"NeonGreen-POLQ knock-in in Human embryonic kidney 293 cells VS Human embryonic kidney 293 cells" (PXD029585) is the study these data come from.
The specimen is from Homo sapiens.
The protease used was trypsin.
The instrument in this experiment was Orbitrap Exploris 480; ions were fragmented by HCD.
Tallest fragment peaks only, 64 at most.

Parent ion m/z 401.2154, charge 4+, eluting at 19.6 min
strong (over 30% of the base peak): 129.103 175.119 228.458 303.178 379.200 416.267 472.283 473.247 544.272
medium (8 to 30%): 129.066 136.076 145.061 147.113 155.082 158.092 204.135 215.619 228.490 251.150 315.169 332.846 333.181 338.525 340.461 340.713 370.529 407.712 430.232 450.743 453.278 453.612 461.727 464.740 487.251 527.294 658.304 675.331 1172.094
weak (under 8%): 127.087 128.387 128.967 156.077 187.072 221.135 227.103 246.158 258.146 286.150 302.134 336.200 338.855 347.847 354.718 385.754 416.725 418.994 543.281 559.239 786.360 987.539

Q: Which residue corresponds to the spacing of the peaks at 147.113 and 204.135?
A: They sit 57.022 apart, and that matches glycine (G) (residue mass 57.021).

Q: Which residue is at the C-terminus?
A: That is lysine (K).

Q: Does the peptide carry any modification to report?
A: No modification to report.

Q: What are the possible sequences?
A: KLHISHDNIGGPEGK
Posterior probability: 0.99

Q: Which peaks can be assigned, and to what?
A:
147.11	y1 +K
204.14	y2 +G
333.18	y3 +E
430.23	y4 +P
215.62	y4^2+
487.25	y5 +G
544.27	y6 +G
127.09	b3^3+ +KLH
473.25	b8^2+
129.10	y1-H2O
315.17	y3-H2O
407.71	b7-NH3^2+
464.74	b8-NH3^2+

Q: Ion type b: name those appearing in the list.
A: b3 and b8.

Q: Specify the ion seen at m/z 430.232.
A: m/z 430.232, ion y4, the last 4 residues (PEGK), charge 1+.

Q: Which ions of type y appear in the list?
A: y1, y2, y3, y4, y5 and y6.